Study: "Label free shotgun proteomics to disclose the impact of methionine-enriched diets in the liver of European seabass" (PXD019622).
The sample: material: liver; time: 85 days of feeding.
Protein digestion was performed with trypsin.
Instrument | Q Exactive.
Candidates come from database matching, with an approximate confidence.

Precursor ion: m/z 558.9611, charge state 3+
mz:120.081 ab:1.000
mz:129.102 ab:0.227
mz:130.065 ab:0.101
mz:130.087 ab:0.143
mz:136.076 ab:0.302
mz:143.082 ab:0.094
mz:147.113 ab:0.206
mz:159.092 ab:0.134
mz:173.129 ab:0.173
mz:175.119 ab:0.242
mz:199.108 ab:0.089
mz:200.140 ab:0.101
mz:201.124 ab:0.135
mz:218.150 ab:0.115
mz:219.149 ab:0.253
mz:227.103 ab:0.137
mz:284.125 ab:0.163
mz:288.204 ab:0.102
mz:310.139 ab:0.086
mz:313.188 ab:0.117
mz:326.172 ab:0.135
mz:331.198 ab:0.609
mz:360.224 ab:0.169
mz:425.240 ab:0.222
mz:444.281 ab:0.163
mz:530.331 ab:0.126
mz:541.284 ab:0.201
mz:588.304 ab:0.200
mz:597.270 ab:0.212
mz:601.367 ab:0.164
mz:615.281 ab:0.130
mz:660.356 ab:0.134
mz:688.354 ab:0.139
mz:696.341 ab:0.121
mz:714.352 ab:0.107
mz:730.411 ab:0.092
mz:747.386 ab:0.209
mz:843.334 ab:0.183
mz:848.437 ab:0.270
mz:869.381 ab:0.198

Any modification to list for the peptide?
No, there is none to report.

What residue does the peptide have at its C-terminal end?
Lysine, symbol K.

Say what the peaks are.
* 129.102 = y1-H2O
* 130.087 = y1-NH3
* 147.113 = y1
* 284.125 = GPE internal
* 313.188 = y3-H2O
* 326.172 = DLP internal
* 331.198 = y3
* 444.281 = y4
* 597.270 = b6-H2O
* 615.281 = b6
* 660.356 = y6
* 696.341 = b7-H2O
* 714.352 = b7
* 747.386 = y7
* 848.437 = y8

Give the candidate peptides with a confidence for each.
1. MGPETVVLTSTDLPSK	99%
Likely also present: VPDSGEEEVEAAVAAAK/3 at m/z 557.94, with y2 218.150, y4 360.224, y6 530.331, y7 601.367, y8 730.411, b8 843.334